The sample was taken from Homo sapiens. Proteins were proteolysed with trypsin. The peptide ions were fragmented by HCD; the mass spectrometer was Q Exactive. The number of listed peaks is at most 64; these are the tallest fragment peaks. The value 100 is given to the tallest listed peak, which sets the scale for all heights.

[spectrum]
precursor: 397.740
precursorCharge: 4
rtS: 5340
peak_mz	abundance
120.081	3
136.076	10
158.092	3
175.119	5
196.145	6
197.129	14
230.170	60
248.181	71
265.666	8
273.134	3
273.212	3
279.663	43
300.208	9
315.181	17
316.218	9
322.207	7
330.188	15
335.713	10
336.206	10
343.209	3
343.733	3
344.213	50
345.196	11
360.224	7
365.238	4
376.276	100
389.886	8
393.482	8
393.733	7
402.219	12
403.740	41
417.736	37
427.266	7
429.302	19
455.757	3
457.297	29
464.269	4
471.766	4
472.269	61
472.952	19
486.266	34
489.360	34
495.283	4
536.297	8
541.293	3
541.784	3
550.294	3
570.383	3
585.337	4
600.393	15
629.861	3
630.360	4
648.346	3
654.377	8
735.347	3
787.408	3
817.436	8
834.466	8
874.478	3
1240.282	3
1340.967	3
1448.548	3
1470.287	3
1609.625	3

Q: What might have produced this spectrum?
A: (+229.16)-GDRIYHQLK(+229.16) [99%]

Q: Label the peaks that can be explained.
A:
mz,ion
376.276,y1 +K(+229.16)
489.360,y2 +L
344.213,y6³⁺
402.219,b2 +(+229.16)-GD
279.663,b3²⁺ +R
336.206,b4²⁺ +I
834.466,b5 +Y
417.736,b5²⁺
486.266,b6²⁺ +H
550.294,b7²⁺ +Q
600.393,y3-NH3
541.293,b3-NH3
654.377,b4-NH3
817.436,b5-NH3
541.784,b7-NH3²⁺
393.482,parent-NH3⁴⁺
136.076,imm. Y
230.170,cleaved tag
393.733,parent-NH3⁴⁺ 13C

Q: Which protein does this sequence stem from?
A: Valine--tRNA ligase (VARS1, P26640), residues 424 to 432.

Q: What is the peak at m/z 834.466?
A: Assignment for m/z 834.466: b5, i.e. the first 5 residues (GDRIY), charge 1+.

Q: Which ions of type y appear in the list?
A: y1, y2 and y6.

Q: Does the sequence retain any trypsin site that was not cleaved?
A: The number of missed sites is 1: after R3.